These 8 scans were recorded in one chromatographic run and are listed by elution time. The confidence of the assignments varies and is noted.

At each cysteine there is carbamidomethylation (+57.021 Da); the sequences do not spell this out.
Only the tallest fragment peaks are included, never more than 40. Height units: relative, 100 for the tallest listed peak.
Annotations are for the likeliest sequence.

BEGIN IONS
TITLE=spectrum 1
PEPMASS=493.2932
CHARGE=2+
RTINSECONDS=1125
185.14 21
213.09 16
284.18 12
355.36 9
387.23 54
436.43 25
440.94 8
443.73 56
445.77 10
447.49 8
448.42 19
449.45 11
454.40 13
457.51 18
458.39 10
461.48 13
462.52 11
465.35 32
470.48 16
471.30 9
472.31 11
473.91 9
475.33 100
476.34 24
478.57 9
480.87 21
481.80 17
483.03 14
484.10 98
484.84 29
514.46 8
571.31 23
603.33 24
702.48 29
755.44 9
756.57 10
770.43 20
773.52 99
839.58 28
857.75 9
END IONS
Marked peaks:
185.14 a2
213.09 b2
284.18 b3
387.23 y7++
443.73 y8++
472.31 y4-NH3
484.10 prec-H2O++
603.33 y5
702.48 y6
755.44 y7-H2O
773.52 y7
839.58 b8
Best hit: VLAVNRGEK (0.98)
Molecular formula: C42H76N14O13

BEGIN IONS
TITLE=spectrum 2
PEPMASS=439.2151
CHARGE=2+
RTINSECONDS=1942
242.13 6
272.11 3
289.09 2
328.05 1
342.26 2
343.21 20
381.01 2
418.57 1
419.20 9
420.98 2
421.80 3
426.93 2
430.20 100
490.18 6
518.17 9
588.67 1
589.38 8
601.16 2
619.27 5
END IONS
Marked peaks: nothing assigned
Best hit: no reliable match

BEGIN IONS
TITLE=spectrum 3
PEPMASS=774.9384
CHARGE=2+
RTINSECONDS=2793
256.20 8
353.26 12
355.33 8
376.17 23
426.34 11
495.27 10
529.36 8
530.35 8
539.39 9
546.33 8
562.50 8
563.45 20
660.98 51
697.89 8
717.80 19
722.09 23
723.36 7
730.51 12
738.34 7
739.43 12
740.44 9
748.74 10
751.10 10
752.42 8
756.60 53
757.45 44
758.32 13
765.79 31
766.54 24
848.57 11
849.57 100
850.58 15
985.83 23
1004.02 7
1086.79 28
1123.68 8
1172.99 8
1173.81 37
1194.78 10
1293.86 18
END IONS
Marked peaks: nothing assigned
Best hit: not identified

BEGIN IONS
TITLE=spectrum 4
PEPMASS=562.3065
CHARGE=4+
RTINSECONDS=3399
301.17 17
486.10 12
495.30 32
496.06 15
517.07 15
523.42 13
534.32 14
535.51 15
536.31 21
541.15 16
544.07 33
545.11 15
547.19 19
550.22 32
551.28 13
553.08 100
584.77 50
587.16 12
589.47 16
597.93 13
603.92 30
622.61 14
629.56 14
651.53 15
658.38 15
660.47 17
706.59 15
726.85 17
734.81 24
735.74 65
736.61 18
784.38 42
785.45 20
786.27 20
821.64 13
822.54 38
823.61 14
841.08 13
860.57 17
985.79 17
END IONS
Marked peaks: nothing assigned
Best hit: not identified

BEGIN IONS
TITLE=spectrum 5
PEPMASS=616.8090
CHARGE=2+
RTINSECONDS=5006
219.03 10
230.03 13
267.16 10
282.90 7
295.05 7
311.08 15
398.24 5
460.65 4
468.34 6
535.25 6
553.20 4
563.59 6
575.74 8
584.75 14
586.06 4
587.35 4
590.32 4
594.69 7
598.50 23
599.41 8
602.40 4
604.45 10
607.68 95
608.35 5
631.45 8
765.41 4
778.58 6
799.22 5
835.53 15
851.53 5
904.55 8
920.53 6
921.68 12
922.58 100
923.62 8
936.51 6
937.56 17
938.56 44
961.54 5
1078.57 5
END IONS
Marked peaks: nothing assigned
Best hit: no reliable match

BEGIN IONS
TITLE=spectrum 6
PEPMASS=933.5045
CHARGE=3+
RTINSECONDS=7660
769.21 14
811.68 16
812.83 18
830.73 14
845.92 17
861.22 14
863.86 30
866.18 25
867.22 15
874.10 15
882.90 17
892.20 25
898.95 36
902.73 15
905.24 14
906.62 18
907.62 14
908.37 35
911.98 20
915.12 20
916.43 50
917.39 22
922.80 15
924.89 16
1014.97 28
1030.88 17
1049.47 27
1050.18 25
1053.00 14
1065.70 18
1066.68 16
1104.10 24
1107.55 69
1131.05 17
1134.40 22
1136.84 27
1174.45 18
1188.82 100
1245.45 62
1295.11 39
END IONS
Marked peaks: nothing assigned
Best hit: no confident match

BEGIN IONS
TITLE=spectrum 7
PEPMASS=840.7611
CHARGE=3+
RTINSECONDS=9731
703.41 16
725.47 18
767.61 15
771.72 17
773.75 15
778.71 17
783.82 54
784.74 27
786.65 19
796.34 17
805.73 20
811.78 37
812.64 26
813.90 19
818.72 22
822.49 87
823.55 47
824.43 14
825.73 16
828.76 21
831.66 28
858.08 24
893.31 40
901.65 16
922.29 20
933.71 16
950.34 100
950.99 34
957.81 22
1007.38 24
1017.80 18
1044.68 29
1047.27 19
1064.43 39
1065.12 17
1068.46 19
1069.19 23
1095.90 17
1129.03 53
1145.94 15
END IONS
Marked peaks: nothing assigned
Best hit: no peptide assigned

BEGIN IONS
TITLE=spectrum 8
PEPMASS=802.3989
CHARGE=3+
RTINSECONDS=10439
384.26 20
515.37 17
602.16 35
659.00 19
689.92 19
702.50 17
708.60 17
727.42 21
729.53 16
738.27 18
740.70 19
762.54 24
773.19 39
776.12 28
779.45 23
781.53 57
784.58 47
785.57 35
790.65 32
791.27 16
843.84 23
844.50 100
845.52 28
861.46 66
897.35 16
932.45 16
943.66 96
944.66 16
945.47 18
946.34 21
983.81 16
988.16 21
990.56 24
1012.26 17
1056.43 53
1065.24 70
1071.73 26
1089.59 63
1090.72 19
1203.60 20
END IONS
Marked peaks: nothing assigned
Best hit: unassigned

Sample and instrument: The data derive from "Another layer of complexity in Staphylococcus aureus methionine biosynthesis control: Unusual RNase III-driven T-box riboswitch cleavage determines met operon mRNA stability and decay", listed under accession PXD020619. The analysed material came from Staphylococcus aureus subsp. aureus str. Newman. The protein sample was treated with trypsin for digestion. Fragmentation mode: CID. Fragment masses are of low resolution, good to about 0.5 m/z.